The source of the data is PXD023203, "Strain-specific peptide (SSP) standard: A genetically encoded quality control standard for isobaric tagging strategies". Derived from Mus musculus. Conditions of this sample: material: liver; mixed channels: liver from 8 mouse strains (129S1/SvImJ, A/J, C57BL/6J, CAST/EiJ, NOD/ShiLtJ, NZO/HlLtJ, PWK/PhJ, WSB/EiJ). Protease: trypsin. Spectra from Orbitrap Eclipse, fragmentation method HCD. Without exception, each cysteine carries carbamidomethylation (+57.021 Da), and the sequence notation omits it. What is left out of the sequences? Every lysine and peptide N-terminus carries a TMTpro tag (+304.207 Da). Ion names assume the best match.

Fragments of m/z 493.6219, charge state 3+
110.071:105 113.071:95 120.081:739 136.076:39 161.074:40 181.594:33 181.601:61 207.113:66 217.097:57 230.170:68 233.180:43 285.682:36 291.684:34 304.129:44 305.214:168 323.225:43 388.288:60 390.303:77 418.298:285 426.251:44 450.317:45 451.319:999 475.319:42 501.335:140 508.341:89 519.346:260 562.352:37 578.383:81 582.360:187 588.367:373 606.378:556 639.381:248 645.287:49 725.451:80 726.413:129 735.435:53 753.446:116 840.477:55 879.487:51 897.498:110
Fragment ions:
m/z 120.081: Imm-F
m/z 291.684: y2^2+
m/z 305.214: whole tag
m/z 390.303: a1
m/z 418.298: b1
m/z 451.319: y1
m/z 501.335: b2-H2O
m/z 519.346: b2
m/z 578.383: a3
m/z 582.360: y2
m/z 588.367: b3-H2O
m/z 606.378: b3
m/z 639.381: y3
m/z 725.451: a4
m/z 726.413: y4
m/z 735.435: b4-H2O
m/z 753.446: b4
m/z 840.477: b5
m/z 879.487: b6-H2O
m/z 897.498: b6
Sequence: LTSFSGMK, firm
Calculated monoisotopic mass: 1477.8460 Da; Mass error: -1.4 ppm; Matched intensity: 81%; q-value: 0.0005; From protein: Selenide, water dikinase 2 (Sephs2, P97364); Residues: 54-61; Organism: Mus musculus; Residues the ladder does not order: none